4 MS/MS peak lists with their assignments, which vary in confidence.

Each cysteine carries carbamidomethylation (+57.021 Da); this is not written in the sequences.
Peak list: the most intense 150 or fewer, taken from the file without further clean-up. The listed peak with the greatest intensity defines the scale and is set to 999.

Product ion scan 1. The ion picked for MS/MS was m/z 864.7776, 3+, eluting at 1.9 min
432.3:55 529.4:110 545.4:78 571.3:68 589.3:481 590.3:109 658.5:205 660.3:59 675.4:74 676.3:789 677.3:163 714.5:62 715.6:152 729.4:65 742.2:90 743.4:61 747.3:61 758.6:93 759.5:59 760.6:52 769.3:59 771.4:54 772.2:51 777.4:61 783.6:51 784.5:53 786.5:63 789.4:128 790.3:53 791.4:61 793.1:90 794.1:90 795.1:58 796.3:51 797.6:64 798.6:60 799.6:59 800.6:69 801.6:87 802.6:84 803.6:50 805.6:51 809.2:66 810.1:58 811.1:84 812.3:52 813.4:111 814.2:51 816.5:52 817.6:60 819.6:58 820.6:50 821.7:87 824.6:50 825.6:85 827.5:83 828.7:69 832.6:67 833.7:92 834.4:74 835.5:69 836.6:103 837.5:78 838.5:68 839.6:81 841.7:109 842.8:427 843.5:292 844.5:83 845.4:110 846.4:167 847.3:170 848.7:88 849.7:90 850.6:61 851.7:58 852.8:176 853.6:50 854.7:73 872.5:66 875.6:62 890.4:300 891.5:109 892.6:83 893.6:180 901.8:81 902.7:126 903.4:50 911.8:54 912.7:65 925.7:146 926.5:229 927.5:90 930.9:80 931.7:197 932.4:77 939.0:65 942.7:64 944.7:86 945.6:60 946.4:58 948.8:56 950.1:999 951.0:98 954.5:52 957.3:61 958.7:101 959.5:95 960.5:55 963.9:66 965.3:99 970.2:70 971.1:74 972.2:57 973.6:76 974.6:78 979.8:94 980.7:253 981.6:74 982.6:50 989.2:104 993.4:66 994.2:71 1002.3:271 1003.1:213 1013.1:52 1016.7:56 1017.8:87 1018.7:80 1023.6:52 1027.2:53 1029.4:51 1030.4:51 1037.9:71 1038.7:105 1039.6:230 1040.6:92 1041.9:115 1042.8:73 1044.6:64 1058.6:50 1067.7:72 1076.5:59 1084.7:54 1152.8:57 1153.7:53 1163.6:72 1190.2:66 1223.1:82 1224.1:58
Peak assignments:
589.3: y5
590.3: y5 M+1
676.3: y6
677.3: y6 M+1
715.6: b13++
789.4: y7
790.3: y7 M+1
813.4: b8
814.2: b8 M+1
842.8: b16-H2O++
890.4: y8
891.5: y8 M+1
893.6: b17-H2O++
902.7: b17++
926.5: b9
927.5: b9 M+1
950.1: b18-H2O++
1039.6: b10
1040.6: b10 M+1
1076.5: y10
1163.6: y11
1223.1: b23++
Match: LGVEN[Deamidated]DIALLNYLSSVTLSPTDKE [likely, 70%] or LGVENDIALLN[Deamidated]YLSSVTLSPTDKE [unlikely, 10%]

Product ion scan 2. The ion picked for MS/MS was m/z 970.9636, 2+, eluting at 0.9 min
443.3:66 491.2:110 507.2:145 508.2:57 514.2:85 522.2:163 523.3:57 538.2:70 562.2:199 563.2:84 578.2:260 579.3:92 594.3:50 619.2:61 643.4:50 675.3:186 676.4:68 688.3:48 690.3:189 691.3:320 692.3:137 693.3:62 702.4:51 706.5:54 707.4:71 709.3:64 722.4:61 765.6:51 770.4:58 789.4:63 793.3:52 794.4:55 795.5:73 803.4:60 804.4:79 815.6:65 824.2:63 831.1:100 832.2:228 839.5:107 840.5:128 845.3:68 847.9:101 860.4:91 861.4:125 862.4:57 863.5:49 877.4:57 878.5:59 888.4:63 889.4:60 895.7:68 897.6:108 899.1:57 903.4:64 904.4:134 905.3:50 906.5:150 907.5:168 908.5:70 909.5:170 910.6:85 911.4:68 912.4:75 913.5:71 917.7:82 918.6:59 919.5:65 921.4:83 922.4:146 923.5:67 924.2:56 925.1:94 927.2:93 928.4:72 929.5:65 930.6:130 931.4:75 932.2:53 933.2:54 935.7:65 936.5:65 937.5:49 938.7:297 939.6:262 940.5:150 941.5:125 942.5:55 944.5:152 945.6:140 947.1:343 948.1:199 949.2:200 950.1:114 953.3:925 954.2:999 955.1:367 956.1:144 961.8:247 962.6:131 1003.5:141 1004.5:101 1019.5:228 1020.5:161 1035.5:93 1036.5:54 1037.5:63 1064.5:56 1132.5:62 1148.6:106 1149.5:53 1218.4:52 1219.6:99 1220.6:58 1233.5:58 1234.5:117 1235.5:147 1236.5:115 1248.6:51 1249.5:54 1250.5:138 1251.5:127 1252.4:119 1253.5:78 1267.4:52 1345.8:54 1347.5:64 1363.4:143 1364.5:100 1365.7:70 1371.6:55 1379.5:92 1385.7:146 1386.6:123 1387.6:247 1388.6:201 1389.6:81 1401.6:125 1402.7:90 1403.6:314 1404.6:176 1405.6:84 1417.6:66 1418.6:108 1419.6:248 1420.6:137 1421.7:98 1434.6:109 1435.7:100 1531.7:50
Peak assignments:
507.2: y5
508.2: y5 M+1
538.2: b4
578.2: y6
579.3: y6 M+1
688.3: b6-H2O
691.3: y7
692.3: y7 M+1
793.3: b7
804.4: y8
847.9: y17++
861.4: y9
862.4: y9 M+1
904.4: b8-H2O
921.4: y18++
922.4: b8
923.5: b8 M+1
944.5: y10-H2O
961.8: p-H2O++
1019.5: y11
1020.5: y11 M+1
1148.6: y12
1149.5: y12 M+1
1233.5: b12-NH3
1235.5: y13
1236.5: y13 M+1
1250.5: b12
1251.5: b12 M+1
1345.8: b13-H2O
1385.7: y15-H2O
1386.6: y15-H2O M+1
1403.6: y15
1404.6: y15 M+1
1417.6: b14-NH3
1434.6: b14
1435.7: b14 M+1
Match: VFM[Dioxidation]QPASEGTGIIAGGAM[Oxidation]R [probable, 85%]
Theoretical neutral mass: 1939.9132 Da; Intensity explained: 26%; Cleavages seen: 11 of 18; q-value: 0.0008

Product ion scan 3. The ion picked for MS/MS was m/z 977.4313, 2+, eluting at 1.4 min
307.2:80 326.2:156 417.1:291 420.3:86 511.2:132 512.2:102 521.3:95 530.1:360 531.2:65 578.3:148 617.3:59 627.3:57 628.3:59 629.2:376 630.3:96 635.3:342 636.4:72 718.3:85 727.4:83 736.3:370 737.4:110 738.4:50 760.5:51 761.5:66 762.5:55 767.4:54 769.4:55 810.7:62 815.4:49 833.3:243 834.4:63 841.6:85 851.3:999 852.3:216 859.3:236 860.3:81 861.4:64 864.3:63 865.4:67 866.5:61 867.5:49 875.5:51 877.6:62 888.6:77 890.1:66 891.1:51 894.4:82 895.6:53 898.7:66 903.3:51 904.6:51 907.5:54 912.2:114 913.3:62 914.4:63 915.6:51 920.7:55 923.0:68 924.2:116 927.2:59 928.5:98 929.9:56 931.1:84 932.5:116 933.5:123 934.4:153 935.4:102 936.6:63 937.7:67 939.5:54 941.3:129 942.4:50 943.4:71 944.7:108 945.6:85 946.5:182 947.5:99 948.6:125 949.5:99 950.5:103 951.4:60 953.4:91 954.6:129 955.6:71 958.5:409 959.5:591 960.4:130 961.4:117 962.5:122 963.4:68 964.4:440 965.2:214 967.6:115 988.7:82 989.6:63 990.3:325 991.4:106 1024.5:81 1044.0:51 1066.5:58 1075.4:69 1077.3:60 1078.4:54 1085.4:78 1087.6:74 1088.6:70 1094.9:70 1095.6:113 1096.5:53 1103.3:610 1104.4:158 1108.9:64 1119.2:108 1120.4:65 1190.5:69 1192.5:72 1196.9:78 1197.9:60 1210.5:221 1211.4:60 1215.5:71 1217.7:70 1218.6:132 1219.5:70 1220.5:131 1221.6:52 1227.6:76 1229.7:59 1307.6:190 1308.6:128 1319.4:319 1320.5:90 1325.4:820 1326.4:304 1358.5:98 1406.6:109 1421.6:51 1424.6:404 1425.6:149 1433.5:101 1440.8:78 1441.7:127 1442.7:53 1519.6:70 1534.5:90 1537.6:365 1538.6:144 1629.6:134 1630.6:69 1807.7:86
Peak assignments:
307.2: y2
417.1: b3
420.3: y3
521.3: y4
530.1: b4
531.2: b4 M+1
578.3: y5
617.3: y6-H2O
629.2: b5
630.3: b5 M+1
635.3: y6
636.4: y6 M+1
718.3: y7-H2O
736.3: y7
737.4: y7 M+1
769.4: y14++
833.3: y8-H2O
834.4: y8-H2O M+1
851.3: y8
852.3: y8 M+1
859.3: b7
860.3: b7 M+1
964.4: y9
965.2: y9 M+1
990.3: b8
991.4: b8 M+1
1077.3: y10-H2O
1085.4: b9-H2O
1103.3: b9
1104.4: b9 M+1
1192.5: y11-H2O
1210.5: y11
1211.4: y11 M+1
1218.6: b10
1219.5: b10 M+1
1319.4: b11
1320.5: b11 M+1
1325.4: y12
1326.4: y12 M+1
1358.5: b12-H2O
1406.6: y13-H2O
1424.6: y13
1425.6: y13 M+1
1433.5: b13
1519.6: y14-H2O
1534.5: b14
1537.6: y14
1538.6: y14 M+1
1629.6: b15-H2O
1630.6: b15-H2O M+1
1807.7: b16
Match: [Acetyl]-DCVLVDDMIDTGGTLCK [probable, 90%]
Theoretical neutral mass: 1952.8530 Da; Intensity explained: 54%; Cleavages seen: 14 of 16; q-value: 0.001

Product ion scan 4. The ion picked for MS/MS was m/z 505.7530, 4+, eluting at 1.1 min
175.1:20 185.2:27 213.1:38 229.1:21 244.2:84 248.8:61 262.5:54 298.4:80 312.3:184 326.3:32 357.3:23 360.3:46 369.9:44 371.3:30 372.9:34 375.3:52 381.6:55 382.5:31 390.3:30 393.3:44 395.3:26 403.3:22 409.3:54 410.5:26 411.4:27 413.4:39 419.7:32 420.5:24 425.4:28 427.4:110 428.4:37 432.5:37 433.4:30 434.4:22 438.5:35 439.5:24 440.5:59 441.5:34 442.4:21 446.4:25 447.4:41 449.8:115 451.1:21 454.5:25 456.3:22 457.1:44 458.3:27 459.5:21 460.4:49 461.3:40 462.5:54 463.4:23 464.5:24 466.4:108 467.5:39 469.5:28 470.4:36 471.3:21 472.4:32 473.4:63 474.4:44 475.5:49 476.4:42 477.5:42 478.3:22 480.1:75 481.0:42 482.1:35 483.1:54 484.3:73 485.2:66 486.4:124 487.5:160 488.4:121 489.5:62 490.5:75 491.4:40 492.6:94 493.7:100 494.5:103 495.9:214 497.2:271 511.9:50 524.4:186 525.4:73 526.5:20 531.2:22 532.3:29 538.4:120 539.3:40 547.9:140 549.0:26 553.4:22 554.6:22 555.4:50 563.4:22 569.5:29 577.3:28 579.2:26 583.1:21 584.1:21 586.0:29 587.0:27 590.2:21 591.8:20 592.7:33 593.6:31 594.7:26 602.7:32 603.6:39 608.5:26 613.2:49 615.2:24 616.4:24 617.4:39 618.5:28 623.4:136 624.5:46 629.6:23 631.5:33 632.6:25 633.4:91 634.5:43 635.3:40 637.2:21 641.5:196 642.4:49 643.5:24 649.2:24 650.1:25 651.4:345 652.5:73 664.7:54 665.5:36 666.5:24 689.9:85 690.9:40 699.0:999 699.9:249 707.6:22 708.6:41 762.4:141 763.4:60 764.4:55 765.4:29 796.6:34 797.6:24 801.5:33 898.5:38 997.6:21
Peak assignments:
244.2: y2
312.3: b6++
326.3: b3
357.3: y3
427.4: b4
428.4: b4 M+1
486.4: y4-H2O
524.4: b5
525.4: b5 M+1
547.9: b11++
623.4: b6
624.5: b6 M+1
633.4: y5
634.5: y5 M+1
641.5: y11++
689.9: y12-H2O++
699.0: y12++
762.4: y6
763.4: y6 M+1
997.6: b10
Match: LVITPVDGSDPYEEM[Oxidation]IPK with an M+1 precursor [probable, 95%]
Theoretical neutral mass: 2017.9918 Da; Intensity explained: 31%; Cleavages seen: 11 of 17; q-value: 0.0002

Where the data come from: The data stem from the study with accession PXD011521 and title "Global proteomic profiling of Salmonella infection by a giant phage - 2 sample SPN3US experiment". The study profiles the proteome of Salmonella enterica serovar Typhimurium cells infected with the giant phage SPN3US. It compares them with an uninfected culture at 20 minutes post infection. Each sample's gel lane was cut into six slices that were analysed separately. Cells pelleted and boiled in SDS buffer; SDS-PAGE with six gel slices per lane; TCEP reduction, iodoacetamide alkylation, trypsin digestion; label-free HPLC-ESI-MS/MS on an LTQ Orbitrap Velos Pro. Digestion protease: trypsin. MS used: LTQ Orbitrap Velos. Fragment m/z values are accurate only to about 0.5.